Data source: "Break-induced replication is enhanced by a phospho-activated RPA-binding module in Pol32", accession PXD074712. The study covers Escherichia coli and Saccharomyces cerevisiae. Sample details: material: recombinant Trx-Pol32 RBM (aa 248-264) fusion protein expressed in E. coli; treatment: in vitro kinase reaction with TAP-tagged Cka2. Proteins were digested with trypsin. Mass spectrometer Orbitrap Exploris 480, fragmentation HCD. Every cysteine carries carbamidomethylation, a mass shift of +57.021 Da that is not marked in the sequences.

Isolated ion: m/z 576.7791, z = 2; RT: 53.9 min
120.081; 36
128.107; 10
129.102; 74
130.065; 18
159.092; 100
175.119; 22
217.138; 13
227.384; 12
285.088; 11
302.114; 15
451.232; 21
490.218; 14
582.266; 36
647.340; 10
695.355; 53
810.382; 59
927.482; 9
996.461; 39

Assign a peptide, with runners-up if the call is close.
#1 GVWDLMFER | almost certain

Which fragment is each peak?
y1 175.119; y3 451.232; y4 582.266; y5 695.355; y6 810.382; y7 996.461; y7-17^2+ 490.218; a2 129.102; internal WD 302.114; imm F 120.081; imm W 159.092